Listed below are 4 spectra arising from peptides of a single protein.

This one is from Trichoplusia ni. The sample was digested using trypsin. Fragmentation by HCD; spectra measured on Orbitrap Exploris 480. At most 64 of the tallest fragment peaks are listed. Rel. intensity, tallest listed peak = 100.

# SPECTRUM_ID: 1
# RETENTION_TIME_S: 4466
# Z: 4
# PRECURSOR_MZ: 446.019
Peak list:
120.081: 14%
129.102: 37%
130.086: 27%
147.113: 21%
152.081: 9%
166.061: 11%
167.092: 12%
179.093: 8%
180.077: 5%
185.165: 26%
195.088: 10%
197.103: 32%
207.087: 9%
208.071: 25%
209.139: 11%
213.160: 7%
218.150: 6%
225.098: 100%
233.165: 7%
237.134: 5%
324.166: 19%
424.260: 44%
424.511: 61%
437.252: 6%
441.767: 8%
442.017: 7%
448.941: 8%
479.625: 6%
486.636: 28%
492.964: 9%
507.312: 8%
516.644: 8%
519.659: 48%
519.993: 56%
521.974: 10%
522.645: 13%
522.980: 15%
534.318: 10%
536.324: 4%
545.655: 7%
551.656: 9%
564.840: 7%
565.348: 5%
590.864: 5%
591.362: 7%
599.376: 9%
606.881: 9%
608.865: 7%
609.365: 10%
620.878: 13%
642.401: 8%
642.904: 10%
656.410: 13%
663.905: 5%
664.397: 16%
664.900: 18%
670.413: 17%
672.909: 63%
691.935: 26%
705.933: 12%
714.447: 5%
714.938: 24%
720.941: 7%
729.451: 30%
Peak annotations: 147.113 y1 +K | 218.150 y2 +A | 599.376 y10^2+ | 672.909 y11^2+ +F | 448.941 y11^3+ | 729.451 y12^2+ +I | 486.636 y12^3+ | 519.659 y13^3+ +V | 565.348 y14^3+ +H | 424.260 y14^4+ | 225.098 b2 +SH | 324.166 b3 +V | 437.252 b4 +I | 521.974 b13^3+ | 545.655 b14^3+ +A | 129.102 y1-H2O | 130.086 y1-NH3 | 534.318 y9-NH3^2+ | 590.864 y10-NH3^2+ | 663.905 y11-H2O^2+ | 664.397 y11-NH3^2+ | 720.941 y12-NH3^2+ | 207.087 b2-H2O | 197.103 a2 | 185.165 internal VI-CO | 209.139 internal HV-CO | 213.160 internal VI | 237.134 internal HV | 120.081 imm. F | 424.511 y14^4+ iso1 | 519.993 y13^3+ iso1 | 664.900 y11-NH3^2+ iso1
Proposed peptides:
* SHVIFLERLRALQAK - 0.99

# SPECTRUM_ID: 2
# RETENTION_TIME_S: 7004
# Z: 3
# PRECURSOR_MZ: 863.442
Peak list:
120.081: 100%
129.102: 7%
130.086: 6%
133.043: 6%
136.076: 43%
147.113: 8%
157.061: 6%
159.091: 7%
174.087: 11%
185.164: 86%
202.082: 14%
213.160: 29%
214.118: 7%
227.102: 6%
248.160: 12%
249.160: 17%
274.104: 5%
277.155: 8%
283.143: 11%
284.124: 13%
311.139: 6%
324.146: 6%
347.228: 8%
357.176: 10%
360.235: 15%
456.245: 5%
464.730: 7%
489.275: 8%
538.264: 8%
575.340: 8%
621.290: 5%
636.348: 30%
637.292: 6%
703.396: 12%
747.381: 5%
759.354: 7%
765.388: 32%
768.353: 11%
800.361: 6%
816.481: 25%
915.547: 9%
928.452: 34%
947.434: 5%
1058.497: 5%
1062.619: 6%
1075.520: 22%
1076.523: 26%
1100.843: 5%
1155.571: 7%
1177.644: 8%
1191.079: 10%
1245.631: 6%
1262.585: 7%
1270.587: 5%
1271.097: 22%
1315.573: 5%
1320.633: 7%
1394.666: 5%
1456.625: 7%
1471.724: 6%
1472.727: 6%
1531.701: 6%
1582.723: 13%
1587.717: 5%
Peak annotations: 147.113 y1 +K | 248.160 y2 +T | 347.228 y3 +V | 575.340 y5 +DI | 703.396 y6 +Q | 816.481 y7 +I | 915.547 y8 +V | 1062.619 y9 +F | 1177.644 y10 +D | 277.155 b2 +YI | 621.290 b5 +TEN | 768.353 b6 +F | 129.102 y1-H2O | 130.086 y1-NH3 | 249.160 a2 | 274.104 internal SAD | 357.176 internal IQD | 456.245 internal VIQD | 120.081 imm. F | 136.076 imm. Y
Proposed peptides:
* YITENFPVSTTSADFVIQDIVTK - 0.99

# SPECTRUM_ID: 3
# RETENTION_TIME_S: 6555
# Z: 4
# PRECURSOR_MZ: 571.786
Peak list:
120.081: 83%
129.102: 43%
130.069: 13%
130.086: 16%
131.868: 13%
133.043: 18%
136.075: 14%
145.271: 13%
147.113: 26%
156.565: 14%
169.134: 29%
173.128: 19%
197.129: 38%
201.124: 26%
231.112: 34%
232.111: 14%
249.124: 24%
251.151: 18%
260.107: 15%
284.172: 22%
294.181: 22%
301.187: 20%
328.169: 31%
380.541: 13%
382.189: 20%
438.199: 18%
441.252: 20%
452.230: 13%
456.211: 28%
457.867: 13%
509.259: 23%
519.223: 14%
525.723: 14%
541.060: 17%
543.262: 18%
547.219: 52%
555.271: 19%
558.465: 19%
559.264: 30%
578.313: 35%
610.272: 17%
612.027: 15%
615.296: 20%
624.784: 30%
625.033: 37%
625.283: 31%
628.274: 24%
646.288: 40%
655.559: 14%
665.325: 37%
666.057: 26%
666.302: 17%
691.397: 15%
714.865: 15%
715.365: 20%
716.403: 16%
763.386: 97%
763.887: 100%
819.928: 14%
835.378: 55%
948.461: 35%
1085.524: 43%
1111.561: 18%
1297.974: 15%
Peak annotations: 147.113 y1 +K | 284.172 y2 +H | 615.296 y5 +EAM | 835.378 y7 +GY | 948.461 y8 +L | 1085.524 y9 +H | 543.262 y9^2+ | 665.325 y11^2+ +ML | 714.865 y12^2+ +V | 763.386 y13^2+ +P | 509.259 y13^3+ | 819.928 y14^2+ +L | 201.124 b2 +VT | 547.219 b5 +ADC(+57.02) | 646.288 b6 +V | 129.102 y1-H2O | 130.086 y1-NH3 | 628.274 b6-H2O | 173.128 a2 | 519.223 a5 | 328.169 internal PVM | 382.189 internal MLH | 441.252 internal LPVM | 578.313 internal PVMLH | 691.397 internal PVMLHL | 133.043 imm. C(cam) | 136.075 imm. Y | 715.365 y12^2+ iso1 | 763.887 y13^2+ iso1
Proposed peptides:
* VTADC(+57.02)VLPVMLHLGYEAMHK - 0.99

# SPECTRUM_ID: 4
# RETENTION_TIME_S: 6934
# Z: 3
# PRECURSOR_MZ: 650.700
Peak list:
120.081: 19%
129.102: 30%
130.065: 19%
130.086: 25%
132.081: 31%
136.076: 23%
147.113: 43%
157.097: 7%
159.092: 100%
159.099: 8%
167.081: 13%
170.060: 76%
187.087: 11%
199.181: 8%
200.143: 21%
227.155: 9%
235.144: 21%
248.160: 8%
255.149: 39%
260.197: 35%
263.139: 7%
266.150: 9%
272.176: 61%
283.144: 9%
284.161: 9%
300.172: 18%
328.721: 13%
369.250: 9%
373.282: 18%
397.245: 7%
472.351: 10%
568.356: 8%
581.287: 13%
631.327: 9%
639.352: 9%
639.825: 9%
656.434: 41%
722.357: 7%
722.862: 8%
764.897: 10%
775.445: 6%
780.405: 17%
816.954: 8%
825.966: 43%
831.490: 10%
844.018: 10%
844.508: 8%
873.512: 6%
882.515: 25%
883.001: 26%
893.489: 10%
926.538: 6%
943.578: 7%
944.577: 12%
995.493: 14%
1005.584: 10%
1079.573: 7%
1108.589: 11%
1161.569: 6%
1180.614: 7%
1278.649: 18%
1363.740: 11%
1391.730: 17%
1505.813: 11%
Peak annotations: 147.113 y1 +K | 260.197 y2 +L | 373.282 y3 +I | 472.351 y4 +V | 656.434 y6 +PS | 328.721 y6^2+ | 775.445 y13^2+ | 825.966 y14^2+ +T | 882.515 y15^2+ +L | 300.172 b2 +WL | 1079.573 b8 | 1180.614 b9 +T | 1391.730 b11 +NP | 129.102 y1-H2O | 130.086 y1-NH3 | 816.954 y14-H2O^2+ | 873.512 y15-H2O^2+ | 780.405 b13-H2O^2+ | 893.489 b15-H2O^2+ | 272.176 a2 | 266.150 internal PSV-H2O | 284.161 internal PSV | 397.245 internal PSVI | 120.081 imm. F | 159.092 imm. W
Proposed peptides:
* WLTLRFFDTNPSVILK - 0.99

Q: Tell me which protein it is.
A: Protein mini spindles isoform X1 (LOC113499822, A0A7E5W6N2).